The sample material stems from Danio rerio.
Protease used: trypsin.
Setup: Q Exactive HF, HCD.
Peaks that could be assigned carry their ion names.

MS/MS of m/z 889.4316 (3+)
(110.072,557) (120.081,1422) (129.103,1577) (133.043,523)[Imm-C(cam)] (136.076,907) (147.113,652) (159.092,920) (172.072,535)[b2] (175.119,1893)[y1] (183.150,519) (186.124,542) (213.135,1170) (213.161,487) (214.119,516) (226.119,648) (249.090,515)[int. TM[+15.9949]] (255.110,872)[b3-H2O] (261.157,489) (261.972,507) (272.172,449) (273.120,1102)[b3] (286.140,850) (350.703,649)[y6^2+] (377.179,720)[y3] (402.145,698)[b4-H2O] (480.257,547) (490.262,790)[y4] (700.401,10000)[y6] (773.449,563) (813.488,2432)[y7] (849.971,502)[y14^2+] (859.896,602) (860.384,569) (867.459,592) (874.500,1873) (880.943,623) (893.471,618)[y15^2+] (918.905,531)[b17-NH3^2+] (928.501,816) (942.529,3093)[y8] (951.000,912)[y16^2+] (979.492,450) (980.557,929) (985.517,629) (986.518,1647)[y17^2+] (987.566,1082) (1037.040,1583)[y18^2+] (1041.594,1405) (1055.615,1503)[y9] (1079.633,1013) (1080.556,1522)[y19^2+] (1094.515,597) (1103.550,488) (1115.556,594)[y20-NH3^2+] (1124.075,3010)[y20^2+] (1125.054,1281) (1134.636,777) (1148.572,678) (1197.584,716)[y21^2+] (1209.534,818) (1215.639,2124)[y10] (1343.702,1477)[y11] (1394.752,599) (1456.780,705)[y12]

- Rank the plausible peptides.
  {"GNTM[+15.9949]SSTADSNKLQC[+57.0215]LEIPILSDR": "99%"}

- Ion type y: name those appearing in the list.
  y1, y3, y4, y6, y7, y8, y9, y10, y11, y12, y14, y15, y16, y17, y18, y19, y20 and y21.

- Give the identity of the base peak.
  The ion at m/z 700.401 is y6, corresponding to the last 6 residues (PILSDR), charge 1+.

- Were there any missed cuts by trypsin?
  1, on the C-terminal side of K12.